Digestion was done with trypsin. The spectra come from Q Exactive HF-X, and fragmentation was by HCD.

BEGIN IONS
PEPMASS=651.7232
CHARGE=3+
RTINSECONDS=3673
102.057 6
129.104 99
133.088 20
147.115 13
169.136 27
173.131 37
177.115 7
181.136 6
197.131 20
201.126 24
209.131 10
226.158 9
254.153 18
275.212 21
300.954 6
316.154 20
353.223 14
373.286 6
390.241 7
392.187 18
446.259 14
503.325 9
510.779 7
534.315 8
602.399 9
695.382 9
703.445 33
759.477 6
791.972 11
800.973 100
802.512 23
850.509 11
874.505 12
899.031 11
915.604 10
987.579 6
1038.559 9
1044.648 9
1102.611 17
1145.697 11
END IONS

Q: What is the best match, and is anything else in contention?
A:
1. (cam)-VPVPTGSLTELVTVLDKK, good

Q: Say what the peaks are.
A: imm. E 102.057, a(1) 129.104, y(1) 147.115, internal-PV-CO 169.136, internal-SL-CO 173.131, internal-PV 197.131, internal-SL 201.126, a(2) 226.158, b(2) 254.153, y(2) 275.212, b(3) 353.223, y(3) 390.241, y(4) 503.325, y(15)+++ 534.315, y(5) 602.399, b(7) 695.382, y(6) 703.445, y(15)-H2O++ 791.972, y(15)++ 800.973, y(7) 802.512, y(16)++ 850.509, y(17)++ 899.031, y(8) 915.604, b(10) 1038.559, y(9) 1044.648, y(10) 1145.697